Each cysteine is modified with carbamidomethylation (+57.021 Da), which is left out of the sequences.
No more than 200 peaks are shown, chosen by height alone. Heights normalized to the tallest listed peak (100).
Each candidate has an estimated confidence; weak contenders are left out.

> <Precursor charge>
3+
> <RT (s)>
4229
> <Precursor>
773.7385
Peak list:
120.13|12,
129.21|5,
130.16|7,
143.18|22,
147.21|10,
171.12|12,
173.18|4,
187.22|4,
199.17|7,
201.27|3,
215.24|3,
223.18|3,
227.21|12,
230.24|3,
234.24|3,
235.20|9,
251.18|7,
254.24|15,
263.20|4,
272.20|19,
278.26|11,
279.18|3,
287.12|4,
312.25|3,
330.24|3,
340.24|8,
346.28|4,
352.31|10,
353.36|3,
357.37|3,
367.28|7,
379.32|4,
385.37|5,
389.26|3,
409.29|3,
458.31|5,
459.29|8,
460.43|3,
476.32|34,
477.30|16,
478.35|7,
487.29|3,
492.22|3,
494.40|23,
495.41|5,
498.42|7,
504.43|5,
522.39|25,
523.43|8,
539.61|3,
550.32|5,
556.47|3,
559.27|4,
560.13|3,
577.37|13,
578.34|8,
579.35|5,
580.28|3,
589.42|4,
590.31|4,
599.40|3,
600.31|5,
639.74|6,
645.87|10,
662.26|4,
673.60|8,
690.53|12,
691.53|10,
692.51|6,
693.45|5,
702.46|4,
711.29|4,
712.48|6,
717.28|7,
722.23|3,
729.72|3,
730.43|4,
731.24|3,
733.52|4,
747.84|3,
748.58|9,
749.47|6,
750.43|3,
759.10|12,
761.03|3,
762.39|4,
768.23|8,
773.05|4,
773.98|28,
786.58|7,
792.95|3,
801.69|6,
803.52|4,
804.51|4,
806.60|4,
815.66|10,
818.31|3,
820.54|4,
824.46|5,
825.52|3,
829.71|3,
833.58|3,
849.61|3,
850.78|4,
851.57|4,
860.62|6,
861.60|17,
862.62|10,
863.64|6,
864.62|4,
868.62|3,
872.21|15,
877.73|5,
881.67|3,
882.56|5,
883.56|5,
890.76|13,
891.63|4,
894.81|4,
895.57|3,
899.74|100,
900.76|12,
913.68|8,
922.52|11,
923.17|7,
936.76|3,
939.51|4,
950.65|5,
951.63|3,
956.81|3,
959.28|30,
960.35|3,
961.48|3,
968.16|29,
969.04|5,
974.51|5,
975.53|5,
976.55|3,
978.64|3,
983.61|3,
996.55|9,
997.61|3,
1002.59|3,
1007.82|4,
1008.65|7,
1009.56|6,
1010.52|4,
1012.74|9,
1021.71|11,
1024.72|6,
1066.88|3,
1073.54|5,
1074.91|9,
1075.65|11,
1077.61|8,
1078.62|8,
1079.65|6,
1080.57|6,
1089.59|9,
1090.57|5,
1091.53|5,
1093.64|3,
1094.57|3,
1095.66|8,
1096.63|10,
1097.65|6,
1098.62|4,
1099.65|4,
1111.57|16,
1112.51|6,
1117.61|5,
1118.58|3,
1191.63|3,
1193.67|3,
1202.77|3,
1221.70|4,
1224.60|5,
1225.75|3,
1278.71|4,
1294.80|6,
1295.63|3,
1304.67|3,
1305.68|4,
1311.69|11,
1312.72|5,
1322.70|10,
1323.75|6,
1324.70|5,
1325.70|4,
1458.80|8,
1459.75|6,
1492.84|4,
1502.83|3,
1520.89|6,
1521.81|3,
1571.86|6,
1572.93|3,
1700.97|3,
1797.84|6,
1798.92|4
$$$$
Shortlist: unidentified

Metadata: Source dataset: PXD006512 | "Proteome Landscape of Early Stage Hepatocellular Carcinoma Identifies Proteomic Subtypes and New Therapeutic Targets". Species: Homo sapiens. Digestion of the proteins employed trypsin. Spectra were acquired by HCD fragmentation; the instrument was Orbitrap Fusion. Fragments were measured at unit resolution, so match them within 0.5 m/z.